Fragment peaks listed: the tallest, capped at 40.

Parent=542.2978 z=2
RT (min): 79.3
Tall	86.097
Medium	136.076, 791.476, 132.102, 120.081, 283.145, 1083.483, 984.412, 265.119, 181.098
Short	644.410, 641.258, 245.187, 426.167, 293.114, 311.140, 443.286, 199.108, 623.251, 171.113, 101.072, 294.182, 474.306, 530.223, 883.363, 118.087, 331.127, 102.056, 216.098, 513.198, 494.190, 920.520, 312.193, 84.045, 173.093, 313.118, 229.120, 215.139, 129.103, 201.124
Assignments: y(1) +I = 132.102 | y(4) +SRV = 474.306 | y(6) +GI = 644.410 | y(7) +F = 791.476 | y(8) +E = 920.520 | b(2) +YE = 293.114 | a(2) = 265.119 | internal GI = 171.113 | internal IS = 201.124 | E-H2O immonium = 84.045 | L/I immonium = 86.097 | E immonium = 102.056 | F immonium = 120.081 | Y immonium = 136.076
Best hit: YEFGISRVI
Confidence in the match: 99%
Mods: none
Chemical formula: C51H78N12O14
Bonds covered: 5 of 8
Protein match: Intraflagellar transport protein 70A (IFT70A, Q86WT1)
Position in protein: 560-568
Residues whose order the peaks leave open: G4-I5, S6-V8

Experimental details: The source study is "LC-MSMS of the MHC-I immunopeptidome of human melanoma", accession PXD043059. Species: Homo sapiens. The study maps the MHC class I immunopeptidome of human melanoma to identify tumor antigens for immunotherapy. HLA class I-bound peptides were immunopurified and sequenced by LC-MS/MS, and the peptides were identified against sample-specific databases built from RNA-sequencing. The deposited runs come from several melanoma samples (cell lines or tumor tissues), each injected once or twice, with no treatment groups. Sample conditions: extract: MHC class I immunoprecipitated peptides. The peptides were not produced by a protease digestion step. Instrument = orbitrap.